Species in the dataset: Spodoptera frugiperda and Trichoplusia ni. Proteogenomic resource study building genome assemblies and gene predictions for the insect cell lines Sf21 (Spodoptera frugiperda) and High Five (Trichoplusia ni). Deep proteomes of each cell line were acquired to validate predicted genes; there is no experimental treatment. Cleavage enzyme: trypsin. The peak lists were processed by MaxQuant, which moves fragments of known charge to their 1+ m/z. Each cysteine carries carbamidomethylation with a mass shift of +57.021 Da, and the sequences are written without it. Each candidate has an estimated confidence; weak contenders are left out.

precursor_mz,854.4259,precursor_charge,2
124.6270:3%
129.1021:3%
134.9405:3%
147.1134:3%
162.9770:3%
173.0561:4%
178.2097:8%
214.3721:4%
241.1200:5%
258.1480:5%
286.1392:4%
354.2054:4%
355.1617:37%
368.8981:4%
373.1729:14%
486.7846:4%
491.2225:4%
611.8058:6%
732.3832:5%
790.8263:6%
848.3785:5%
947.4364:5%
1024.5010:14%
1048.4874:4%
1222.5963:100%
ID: N[+0.9840]GISLPTYETQQVEK, almost certain, 98%
Theoretical neutral mass: 1706.8363 Da | Error: +0.6 ppm | Intensity explained: 76% | Bonds covered: 7 of 14 | Protein's organism: Trichoplusia ni | Precursor neutral mass: 1706.837 Da
Peak identities:
- 129.1021: y1-H2O
- 147.1134: y1
- 173.0561: b2
- 258.1480: a3
- 286.1392: b3
- 355.1617: b4-H2O
- 373.1729: b4
- 611.8058: y10++
- 732.3832: y6
- 1024.5010: y8
- 1222.5963: y10